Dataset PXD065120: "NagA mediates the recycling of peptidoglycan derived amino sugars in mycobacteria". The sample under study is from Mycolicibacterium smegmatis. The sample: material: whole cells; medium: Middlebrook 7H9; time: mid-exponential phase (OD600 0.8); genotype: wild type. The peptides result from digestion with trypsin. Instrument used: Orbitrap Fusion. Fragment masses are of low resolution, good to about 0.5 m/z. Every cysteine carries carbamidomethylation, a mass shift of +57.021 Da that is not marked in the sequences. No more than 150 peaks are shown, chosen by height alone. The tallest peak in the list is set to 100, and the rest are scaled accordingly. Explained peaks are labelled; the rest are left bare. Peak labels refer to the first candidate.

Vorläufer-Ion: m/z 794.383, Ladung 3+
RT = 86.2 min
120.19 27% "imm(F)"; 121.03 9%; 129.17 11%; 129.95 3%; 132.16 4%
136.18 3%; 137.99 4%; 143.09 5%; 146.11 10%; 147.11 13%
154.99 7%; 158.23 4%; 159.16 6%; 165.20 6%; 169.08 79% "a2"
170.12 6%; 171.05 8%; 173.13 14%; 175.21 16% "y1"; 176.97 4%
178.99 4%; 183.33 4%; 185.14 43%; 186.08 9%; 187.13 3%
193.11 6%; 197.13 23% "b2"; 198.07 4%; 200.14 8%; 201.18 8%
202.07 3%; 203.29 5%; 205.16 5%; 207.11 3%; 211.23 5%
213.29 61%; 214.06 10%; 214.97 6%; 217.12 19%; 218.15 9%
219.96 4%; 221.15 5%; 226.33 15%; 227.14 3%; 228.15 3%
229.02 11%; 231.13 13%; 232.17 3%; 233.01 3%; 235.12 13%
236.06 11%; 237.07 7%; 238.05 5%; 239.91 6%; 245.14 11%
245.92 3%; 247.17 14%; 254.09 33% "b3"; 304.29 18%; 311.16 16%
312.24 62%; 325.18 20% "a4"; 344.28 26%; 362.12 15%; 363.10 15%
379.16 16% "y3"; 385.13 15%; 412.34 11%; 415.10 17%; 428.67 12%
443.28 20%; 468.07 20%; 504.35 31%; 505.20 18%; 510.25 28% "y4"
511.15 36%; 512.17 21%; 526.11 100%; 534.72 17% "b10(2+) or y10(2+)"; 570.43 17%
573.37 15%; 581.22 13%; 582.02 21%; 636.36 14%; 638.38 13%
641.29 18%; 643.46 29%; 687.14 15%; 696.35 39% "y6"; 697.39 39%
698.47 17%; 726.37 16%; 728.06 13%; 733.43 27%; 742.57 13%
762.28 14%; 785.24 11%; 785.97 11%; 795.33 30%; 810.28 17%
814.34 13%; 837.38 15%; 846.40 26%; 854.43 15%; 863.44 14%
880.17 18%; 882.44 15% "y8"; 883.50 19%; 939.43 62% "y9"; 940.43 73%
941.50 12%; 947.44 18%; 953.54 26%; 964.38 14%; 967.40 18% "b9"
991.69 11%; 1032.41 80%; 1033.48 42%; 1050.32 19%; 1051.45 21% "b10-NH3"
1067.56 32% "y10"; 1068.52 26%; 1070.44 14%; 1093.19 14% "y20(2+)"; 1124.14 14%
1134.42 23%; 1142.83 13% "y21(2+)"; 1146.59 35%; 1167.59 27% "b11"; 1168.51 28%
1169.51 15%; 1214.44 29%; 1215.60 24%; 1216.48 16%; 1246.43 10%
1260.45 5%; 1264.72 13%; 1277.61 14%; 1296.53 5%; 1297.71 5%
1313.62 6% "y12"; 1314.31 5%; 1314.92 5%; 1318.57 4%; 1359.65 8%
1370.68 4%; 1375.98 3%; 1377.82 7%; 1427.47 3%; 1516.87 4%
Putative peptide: PVGVFSHDQTVFQGSVGEMFGR
Confidence in the match: 0.99
Also possible: -
Formula: C106H157N29O32S
Backbone bonds with an ion: 13 of 21
Source protein: Propionyl-CoA carboxylase beta chain (MSMEG_6391, A0R616)
Position in protein: 85-106
Organism: Mycolicibacterium smegmatis